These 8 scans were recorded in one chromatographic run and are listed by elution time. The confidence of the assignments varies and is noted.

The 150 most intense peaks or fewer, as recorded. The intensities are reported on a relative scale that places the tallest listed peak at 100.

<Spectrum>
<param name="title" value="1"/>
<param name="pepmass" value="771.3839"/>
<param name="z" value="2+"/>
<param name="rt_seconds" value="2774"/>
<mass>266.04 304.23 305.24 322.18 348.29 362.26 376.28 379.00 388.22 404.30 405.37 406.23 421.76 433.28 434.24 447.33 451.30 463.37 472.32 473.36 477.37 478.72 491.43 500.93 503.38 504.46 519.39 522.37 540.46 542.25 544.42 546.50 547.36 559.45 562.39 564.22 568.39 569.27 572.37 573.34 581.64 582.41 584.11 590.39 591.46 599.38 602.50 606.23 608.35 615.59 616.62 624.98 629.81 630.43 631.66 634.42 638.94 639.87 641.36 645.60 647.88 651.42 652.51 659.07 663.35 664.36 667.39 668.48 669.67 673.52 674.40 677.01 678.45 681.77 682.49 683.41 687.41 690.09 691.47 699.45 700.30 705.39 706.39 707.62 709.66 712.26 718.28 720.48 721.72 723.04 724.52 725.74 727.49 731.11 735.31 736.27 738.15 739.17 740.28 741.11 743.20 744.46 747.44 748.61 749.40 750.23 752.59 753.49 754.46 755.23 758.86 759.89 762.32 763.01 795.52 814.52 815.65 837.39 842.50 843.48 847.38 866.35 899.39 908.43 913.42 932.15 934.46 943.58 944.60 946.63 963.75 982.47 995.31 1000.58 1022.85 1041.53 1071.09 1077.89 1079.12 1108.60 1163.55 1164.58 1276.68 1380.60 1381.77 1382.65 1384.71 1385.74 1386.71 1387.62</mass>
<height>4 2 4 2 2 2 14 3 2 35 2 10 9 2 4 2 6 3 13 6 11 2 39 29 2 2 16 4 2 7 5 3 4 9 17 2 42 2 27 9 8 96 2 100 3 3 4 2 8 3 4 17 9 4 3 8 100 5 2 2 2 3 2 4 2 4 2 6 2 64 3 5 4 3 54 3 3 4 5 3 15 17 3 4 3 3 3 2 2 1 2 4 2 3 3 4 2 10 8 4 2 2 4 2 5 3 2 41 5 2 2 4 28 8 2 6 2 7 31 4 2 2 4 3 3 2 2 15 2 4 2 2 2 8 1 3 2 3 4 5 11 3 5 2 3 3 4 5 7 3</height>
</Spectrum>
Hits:
- (tmtpro)-ELSAHTGYLSC(cam), probability 99%
Formula: C60[13C]7H105N15[15N]2O22S
Error: +1.0 ppm
Explained intensity: 40%
Bonds covered: 10 of 10
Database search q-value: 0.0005
Residues whose order the peaks leave open: none
Interpreted peaks:
- b9(2+), 638.94
- b8(2+), 582.41
- b10(2+), 682.49
- b5, 842.50
- b7(2+), 500.93
- prec-18(2+), 762.32
- b4, 705.39
- a2, 519.39
- y6, 700.30
- b6, 943.58
- b6(2+), 472.32
- b8, 1163.55
- a1, 406.23
- b5(2+), 421.76
- b7, 1000.58
- b3, 634.42
- y7, 837.39
- y4, 542.25
- a5, 814.52
- y10, 1108.60
- b9, 1276.68
- b2, 547.36
- y2, 266.04
- b5 isotope, 843.48
- b1, 434.24
- y8, 908.43
- b8 isotope, 1164.58
- b4 isotope, 706.39
- b4-18, 687.41
- b6 isotope, 944.60

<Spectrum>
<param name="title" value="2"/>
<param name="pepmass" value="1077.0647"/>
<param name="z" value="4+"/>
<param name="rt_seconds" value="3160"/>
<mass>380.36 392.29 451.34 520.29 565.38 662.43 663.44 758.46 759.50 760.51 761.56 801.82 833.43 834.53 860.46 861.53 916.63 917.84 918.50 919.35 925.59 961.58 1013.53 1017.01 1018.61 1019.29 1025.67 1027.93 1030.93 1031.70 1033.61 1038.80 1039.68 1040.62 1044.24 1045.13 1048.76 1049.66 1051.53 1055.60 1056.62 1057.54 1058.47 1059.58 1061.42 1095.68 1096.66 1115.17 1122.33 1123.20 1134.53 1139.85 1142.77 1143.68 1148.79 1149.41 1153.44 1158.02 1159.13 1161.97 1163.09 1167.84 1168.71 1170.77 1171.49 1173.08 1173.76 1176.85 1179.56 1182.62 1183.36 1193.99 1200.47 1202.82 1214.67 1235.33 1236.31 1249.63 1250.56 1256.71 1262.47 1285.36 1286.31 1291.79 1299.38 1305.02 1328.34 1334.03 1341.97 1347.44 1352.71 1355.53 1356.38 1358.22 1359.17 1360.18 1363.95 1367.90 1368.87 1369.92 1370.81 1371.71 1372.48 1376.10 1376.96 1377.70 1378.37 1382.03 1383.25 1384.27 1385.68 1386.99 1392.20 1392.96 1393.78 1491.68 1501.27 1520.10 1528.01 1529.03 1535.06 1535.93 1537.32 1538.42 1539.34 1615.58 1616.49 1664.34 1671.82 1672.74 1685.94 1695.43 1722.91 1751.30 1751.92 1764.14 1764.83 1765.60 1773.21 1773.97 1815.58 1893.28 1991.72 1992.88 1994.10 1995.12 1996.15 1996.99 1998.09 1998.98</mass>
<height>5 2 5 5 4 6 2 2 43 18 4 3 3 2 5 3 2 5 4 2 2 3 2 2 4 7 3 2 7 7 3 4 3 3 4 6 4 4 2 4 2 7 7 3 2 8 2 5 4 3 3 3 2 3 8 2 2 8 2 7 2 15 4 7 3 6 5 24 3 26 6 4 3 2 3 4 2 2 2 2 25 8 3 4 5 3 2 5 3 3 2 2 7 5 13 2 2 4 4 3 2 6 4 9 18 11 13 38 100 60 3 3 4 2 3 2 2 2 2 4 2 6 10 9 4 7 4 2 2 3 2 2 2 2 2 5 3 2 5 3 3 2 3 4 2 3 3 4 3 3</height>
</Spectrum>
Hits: not identified

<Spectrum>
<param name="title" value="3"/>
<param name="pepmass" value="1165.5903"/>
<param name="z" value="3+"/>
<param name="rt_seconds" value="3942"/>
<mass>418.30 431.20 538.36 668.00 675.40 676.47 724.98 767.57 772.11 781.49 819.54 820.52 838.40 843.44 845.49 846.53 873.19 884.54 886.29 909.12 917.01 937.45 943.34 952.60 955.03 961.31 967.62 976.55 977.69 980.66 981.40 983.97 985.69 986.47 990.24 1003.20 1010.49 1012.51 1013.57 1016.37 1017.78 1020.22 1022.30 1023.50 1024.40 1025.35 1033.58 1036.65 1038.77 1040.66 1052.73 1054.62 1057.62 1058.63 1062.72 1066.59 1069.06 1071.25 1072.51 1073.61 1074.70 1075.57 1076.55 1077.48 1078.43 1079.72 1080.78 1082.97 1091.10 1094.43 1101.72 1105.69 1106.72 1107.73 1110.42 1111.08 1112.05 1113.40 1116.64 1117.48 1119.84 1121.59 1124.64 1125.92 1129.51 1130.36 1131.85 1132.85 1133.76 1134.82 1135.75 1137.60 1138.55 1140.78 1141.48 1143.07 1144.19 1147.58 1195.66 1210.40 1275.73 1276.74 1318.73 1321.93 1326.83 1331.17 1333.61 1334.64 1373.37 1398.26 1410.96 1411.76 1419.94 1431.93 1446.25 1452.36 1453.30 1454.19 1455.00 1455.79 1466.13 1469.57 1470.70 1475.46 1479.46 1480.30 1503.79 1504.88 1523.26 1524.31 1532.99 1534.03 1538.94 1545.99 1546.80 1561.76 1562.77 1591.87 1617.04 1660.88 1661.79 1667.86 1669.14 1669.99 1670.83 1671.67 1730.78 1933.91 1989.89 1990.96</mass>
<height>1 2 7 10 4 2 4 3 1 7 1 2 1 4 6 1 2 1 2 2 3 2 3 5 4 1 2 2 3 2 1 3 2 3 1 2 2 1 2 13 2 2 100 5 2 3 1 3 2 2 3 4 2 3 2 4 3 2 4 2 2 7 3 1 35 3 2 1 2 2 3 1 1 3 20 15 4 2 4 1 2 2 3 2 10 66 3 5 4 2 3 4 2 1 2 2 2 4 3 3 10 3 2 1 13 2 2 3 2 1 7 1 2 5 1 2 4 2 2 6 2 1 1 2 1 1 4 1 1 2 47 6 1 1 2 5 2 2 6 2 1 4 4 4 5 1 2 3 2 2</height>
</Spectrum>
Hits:
- (tmtpro)-VVGDREN(deam)GSDNLPSSAGSGDK(tmtpro)PLSDPAPF, probability 95%
Formula: C137[13C]14H238N36[15N]4O54
Error: +0.9 ppm
Explained intensity: 47%
Bonds covered: 12 of 28
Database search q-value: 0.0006
Residues whose order the peaks leave open: V1-D4, R5-N7, G8-D10, N11-L12, P13-S15, G17-D20, P22-L23, P26-A27, P28-F29
Interpreted peaks:
- b25(3+), 1022.30
- b25(2+), 1532.99
- b27(3+), 1078.43
- b20(2+), 1110.42
- b21(2+), 1326.83
- b25-18(3+) or b18-17(2+), 1016.37
- y9, 1275.73
- b10(2+), 668.00
- y20-18(2+), 1129.51
- b7, 1075.57
- y25(2+), 1410.96
- b27(2+), 1617.04
- b12, 1561.76
- b16(2+), 952.60
- b23(2+), 1431.93
- b4, 675.40
- y8, 843.44
- b7-17, 1058.63
- y17, 1933.91
- y9 isotope, 1276.74
- b10, 1334.64
- b15(2+), 917.01
- b7 isotope, 1076.55
- y17(2+), 967.62
- y13, 1591.87
- b24(2+), 1475.46
- b4 isotope, 676.47
- b12 isotope, 1562.77

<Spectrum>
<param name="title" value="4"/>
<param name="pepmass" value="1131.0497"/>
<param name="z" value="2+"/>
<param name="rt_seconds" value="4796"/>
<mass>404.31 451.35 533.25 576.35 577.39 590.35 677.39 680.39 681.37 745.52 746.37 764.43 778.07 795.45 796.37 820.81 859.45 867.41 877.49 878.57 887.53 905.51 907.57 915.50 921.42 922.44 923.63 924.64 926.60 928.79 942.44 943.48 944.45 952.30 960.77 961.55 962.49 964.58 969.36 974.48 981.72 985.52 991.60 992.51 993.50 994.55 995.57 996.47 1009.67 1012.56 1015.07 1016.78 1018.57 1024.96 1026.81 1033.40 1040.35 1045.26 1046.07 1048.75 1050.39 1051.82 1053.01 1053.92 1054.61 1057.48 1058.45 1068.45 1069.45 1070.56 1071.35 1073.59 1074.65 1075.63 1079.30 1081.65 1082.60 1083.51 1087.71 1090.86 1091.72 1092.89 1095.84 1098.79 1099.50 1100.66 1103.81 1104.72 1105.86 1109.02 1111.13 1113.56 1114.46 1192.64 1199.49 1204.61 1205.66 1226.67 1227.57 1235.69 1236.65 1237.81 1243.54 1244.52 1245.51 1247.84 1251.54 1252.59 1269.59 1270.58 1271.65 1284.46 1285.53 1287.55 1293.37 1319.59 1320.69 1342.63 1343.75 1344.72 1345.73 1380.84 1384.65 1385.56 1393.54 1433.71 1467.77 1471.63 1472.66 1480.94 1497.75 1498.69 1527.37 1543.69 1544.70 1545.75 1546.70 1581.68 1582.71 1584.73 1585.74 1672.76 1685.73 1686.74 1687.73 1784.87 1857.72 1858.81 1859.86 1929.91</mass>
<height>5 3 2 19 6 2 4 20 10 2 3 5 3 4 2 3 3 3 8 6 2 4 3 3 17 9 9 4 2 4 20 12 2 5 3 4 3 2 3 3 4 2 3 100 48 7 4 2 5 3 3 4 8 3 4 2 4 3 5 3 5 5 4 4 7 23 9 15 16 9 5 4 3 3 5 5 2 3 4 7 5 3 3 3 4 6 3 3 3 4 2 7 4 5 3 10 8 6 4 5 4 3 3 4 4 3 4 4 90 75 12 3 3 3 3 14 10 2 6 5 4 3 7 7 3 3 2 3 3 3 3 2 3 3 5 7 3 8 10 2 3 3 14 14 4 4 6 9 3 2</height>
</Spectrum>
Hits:
- (tmtpro)-VGDTSLDPN(deam)DFDFTVTGR, probability 98%
Formula: C92[13C]7H150N22[15N]2O36
Error: +1.3 ppm
Explained intensity: 55%
Bonds covered: 11 of 17
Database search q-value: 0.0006
Residues whose order the peaks leave open: G2-D3, P8-N9, T14-R18
Interpreted peaks:
- b7, 992.51
- y11, 1269.59
- y11 isotope, 1270.58
- b7 isotope, 993.50
- y9, 1057.48
- y8, 942.44
- y6, 680.39
- b3, 576.35
- b10, 1319.59
- y15, 1685.73
- y15 isotope, 1686.74
- y8 isotope, 943.48
- b10 isotope, 1320.69
- y6 isotope, 681.37
- b9, 1204.61
- y9 isotope, 1058.45
- b6, 877.49
- b12, 1581.68
- b9 isotope, 1205.66
- y12 isotope, 1385.56
- y12, 1384.65
- y17, 1857.72
- b6 isotope, 878.57
- b3 isotope, 577.39
- b5, 764.43
- b1, 404.31
- y7, 795.45
- b4, 677.39
- y11-18, 1251.54
- b6-18, 859.45
- b7-18, 974.48
- y14 isotope, 1585.74
- y13, 1497.75
- b5-18, 746.37
- y7 isotope, 796.37
- y14, 1584.73
- a7, 964.58
- y13 isotope, 1498.69
- y5, 533.25

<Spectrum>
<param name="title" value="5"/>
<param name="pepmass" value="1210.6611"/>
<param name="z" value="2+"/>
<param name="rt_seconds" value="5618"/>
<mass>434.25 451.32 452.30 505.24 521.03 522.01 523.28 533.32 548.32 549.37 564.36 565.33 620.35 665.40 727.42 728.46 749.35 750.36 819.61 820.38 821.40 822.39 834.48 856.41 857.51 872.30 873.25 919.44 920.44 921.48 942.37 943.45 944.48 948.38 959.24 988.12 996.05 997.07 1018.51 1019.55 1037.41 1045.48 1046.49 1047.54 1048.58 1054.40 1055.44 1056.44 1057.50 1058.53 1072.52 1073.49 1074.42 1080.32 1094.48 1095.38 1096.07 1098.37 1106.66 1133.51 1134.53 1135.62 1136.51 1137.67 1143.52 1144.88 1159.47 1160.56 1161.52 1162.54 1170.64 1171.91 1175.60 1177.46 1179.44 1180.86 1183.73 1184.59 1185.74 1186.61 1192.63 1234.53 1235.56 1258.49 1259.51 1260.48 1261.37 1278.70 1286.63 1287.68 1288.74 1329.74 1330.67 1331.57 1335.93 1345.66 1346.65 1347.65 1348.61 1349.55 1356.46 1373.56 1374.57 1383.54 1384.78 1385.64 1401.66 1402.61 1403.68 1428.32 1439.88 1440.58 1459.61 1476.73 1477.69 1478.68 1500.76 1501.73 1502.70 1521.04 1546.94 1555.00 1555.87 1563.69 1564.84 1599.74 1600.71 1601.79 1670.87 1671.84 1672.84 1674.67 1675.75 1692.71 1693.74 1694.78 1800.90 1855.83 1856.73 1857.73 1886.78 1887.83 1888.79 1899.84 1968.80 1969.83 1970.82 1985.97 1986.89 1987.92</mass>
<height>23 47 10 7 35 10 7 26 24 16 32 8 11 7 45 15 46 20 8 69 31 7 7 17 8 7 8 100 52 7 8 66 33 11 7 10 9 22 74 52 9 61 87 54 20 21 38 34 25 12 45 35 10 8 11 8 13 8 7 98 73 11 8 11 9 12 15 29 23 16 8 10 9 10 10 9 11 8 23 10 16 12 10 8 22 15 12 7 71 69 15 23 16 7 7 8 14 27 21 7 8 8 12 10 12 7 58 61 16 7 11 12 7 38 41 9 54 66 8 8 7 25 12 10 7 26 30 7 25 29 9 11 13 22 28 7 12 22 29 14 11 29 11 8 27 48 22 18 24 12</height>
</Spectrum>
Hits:
- (tmtpro)-EVSEAVVDTLESEYLK(tmtpro) with an M+1 precursor, probability 99%
Formula: C95[13C]14H177N19[15N]4O37
Explained intensity: 56%
Bonds covered: 15 of 15
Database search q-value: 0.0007
Residues whose order the peaks leave open: none
Interpreted peaks:
- b6, 919.44
- b8, 1133.51
- b7, 1018.51
- b8 isotope, 1134.53
- y8, 1286.63
- b5, 820.38
- y8 isotope, 1287.68
- y5, 943.45
- y9 isotope, 1402.61
- y9, 1401.66
- y10, 1500.76
- b6 isotope, 920.44
- b7 isotope, 1019.55
- y1, 451.32
- b4, 749.35
- y6, 1072.52
- y3, 727.42
- b11 isotope, 1477.69
- b11, 1476.73
- y6 isotope, 1073.49
- y5 isotope, 944.48
- y2, 564.36
- b5 isotope, 821.40
- y11 isotope, 1600.71
- y12 isotope, 1671.84
- b14 isotope, 1856.73
- b13 isotope, 1693.74
- b10, 1347.65
- y11, 1599.74
- b2, 533.32
- y12, 1670.87
- y15 isotope, 1986.89
- y7, 1185.74
- b1 or y1-17, 434.25
- b10-18, 1329.74
- b13, 1692.71
- b14, 1855.83
- b10 isotope, 1348.61
- b4 isotope, 750.36
- y15, 1985.97
- y4, 856.41
- b10-18 isotope, 1330.67
- y3 isotope, 728.46
- b9, 1234.53
- b3, 620.35
- b12, 1563.69
- b9 isotope, 1235.56
- y7 isotope, 1186.61
- y1 isotope, 452.30
- y2 isotope, 565.33
- y4 isotope, 857.51
- b12 isotope, 1564.84
- a2, 505.24

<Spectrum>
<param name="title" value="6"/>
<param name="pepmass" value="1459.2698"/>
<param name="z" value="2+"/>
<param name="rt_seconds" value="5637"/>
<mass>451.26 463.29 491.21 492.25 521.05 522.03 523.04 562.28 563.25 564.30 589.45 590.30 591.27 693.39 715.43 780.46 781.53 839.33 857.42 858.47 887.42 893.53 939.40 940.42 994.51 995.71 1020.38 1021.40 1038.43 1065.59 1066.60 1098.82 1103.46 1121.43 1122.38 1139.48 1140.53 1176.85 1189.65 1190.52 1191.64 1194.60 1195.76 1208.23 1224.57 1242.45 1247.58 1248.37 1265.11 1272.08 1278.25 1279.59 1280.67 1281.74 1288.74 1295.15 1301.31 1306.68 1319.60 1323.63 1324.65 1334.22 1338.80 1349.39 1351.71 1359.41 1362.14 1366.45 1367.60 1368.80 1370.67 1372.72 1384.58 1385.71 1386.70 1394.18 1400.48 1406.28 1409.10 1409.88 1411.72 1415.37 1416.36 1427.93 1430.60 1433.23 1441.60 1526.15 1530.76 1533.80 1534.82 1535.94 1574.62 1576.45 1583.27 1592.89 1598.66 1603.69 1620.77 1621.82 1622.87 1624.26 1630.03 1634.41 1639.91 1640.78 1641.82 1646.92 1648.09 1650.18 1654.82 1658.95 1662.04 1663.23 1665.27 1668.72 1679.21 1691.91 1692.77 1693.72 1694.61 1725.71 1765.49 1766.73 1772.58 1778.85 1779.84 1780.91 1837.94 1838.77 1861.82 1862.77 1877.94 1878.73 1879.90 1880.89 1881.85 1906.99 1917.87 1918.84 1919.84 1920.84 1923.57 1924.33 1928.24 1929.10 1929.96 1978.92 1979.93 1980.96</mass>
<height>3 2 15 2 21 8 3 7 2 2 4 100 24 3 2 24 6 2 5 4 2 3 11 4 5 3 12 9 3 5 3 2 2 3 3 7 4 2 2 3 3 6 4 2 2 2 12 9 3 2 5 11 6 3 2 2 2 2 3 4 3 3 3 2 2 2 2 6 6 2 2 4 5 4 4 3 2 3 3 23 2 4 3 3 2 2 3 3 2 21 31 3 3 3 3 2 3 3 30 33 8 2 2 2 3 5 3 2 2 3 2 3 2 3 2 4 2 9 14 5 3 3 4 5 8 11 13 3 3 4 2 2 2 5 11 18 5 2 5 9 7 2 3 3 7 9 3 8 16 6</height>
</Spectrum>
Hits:
- (tmtpro)-GEVPC(triox)TVTSASPLEEATLSELK(tmtpro), probability 85%
Formula: C112[13C]14H211N25[15N]4O46S
Error: +4.0 ppm
Explained intensity: 47%
Bonds covered: 17 of 21
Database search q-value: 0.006
Residues whose order the peaks leave open: G1-E2, P4-T6, P12-L13
Interpreted peaks:
- b3, 590.30
- y12 isotope, 1621.82
- y12, 1620.77
- y4, 780.46
- b3 isotope, 591.27
- y11, 1533.80
- b2, 491.21
- y14 isotope, 1779.84
- b7-18, 1020.38
- y14, 1778.85
- b6, 939.40
- y15, 1879.90
- b10-18, 1279.59
- y13, 1691.91
- b7-18 isotope, 1021.40
- b8, 1139.48
- a3, 562.28
- y4 isotope, 781.53
- y8, 1194.60
- b10-18 isotope, 1280.67
- y6, 994.51
- b11, 1384.58
- y7, 1065.59
- b11 isotope, 1385.71
- y9, 1323.63
- y8 isotope, 1195.76
- b8 isotope, 1140.53
- y9 isotope, 1324.65
- b7, 1038.43
- y6 isotope, 995.71
- y3, 693.39
- y7 isotope, 1066.60
- b8-18, 1121.43
- y5, 893.53
- y1, 451.26
- b2 isotope, 492.25
- y2, 564.30
- a2, 463.29
- y9-17, 1306.68

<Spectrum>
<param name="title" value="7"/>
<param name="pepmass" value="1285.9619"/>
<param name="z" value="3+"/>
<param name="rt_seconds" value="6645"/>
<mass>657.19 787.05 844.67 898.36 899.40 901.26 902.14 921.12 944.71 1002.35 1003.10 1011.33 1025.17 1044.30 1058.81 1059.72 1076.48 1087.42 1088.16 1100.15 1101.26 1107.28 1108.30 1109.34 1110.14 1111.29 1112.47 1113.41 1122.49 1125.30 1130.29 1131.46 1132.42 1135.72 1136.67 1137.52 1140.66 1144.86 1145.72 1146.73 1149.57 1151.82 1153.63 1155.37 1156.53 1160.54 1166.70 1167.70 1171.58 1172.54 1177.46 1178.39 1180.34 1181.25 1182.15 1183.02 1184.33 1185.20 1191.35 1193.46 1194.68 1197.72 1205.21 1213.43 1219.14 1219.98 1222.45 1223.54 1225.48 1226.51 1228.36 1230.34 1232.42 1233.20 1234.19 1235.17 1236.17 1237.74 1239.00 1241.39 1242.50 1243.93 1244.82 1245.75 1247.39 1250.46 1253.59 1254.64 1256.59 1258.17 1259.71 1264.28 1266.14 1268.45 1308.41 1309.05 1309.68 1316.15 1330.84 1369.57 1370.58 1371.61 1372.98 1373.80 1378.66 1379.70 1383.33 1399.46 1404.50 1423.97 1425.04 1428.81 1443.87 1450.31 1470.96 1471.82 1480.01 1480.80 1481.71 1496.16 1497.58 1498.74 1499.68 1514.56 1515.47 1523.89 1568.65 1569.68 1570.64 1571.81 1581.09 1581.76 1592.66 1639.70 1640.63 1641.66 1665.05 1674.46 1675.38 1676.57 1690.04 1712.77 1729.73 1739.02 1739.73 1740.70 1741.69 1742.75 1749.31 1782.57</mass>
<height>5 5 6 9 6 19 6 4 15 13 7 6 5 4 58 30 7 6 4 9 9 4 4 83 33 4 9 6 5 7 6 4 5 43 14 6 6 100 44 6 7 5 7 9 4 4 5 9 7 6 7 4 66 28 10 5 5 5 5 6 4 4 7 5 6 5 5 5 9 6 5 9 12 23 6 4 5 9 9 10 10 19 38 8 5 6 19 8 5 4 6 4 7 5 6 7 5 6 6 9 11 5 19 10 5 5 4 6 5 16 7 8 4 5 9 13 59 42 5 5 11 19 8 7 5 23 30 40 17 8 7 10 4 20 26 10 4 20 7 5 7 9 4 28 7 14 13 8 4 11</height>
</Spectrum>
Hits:
- (tmtpro)-EALK(tmtpro)DEYDDLSDLTAAQQETLSDWESQF, probability 99%
Formula: C156[13C]14H257N35[15N]4O62
Error: +3.4 ppm
Explained intensity: 36%
Bonds covered: 11 of 27
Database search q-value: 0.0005
Residues whose order the peaks leave open: E1-L10, T20-L21, S22-F28
Interpreted peaks:
- b15(2+), 1144.86
- b14(2+), 1109.34
- b16(2+), 1180.34
- b21(2+), 1480.01
- b13(2+), 1058.81
- b15-18(2+), 1135.72
- y13, 1568.65
- y14, 1639.70
- b10(2+), 901.26
- b19(2+), 1372.98
- b11(2+), 944.71
- y15, 1740.70
- b12(2+), 1002.35
- y15 isotope, 1741.69
- y12, 1497.58
- y10, 1241.39
- y10 isotope, 1242.50
- y9, 1112.47
- y7, 898.36
- y11, 1369.57
- b14-18(2+), 1100.15
- b21-18(2+), 1470.96
- y7 isotope, 899.40
- y9 isotope, 1113.41

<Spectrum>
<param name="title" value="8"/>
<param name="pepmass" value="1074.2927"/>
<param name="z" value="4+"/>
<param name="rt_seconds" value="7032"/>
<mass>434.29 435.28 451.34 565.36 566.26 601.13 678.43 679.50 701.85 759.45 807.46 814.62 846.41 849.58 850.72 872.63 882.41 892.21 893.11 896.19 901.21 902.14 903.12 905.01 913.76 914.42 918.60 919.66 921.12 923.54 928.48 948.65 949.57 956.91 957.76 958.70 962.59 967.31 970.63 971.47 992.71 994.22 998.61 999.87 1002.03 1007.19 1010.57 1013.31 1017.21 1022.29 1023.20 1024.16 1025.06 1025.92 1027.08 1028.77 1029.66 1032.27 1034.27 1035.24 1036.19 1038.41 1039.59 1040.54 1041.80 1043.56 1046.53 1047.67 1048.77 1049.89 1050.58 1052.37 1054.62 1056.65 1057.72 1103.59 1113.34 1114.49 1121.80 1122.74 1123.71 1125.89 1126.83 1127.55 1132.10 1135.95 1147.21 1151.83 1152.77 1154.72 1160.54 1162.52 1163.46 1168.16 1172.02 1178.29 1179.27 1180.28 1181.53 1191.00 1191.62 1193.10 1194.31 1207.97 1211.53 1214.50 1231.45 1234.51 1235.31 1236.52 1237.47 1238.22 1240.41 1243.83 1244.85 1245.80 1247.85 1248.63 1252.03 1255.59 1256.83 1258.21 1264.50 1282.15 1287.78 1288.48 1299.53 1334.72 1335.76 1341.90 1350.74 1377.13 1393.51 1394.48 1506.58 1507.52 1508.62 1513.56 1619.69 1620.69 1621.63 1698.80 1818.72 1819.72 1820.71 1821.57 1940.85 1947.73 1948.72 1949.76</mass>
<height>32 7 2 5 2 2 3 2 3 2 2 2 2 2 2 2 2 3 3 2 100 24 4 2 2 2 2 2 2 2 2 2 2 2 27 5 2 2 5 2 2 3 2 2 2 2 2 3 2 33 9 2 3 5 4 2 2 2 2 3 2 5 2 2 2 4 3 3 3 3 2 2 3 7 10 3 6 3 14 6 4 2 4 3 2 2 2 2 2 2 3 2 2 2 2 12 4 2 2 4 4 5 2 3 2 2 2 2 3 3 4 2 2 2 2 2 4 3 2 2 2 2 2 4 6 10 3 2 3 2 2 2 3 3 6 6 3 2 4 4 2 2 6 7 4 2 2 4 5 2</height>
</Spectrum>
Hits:
- (tmtpro)-EPWEC(triox)EEEELAEILQAELPDADK(tmtpro)YEINK(tmtpro), probability 65%
Interpreted peaks:
- y10(2+), 901.21
- y12(2+), 1022.29
- b1, 434.29
- y11(2+), 957.76
- y14(2+), 1121.80
- y15(2+), 1178.29
- y13(2+), 1057.72
- b1 isotope, 435.28
- y2, 565.36
- y5, 970.63
- y3, 678.43
- y5 isotope, 971.47
- y1, 451.34
- y4, 807.46
- b4, 846.41
- y2 isotope, 566.26

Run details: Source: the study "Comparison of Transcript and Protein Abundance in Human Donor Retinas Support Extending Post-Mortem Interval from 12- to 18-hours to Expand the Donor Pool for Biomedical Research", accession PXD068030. The sample was obtained from Homo sapiens. Sample conditions: material: retina (macular punch inferior to fovea); mixed in multiplex: post-mortem interval 12 h and 18 h, 7 donors; fraction: high pH fraction 21% acetonitrile. Protein digestion was performed with trypsin. Measured on Orbitrap Eclipse (CID). Low-resolution MS/MS; allow 0.5 m/z on fragment masses.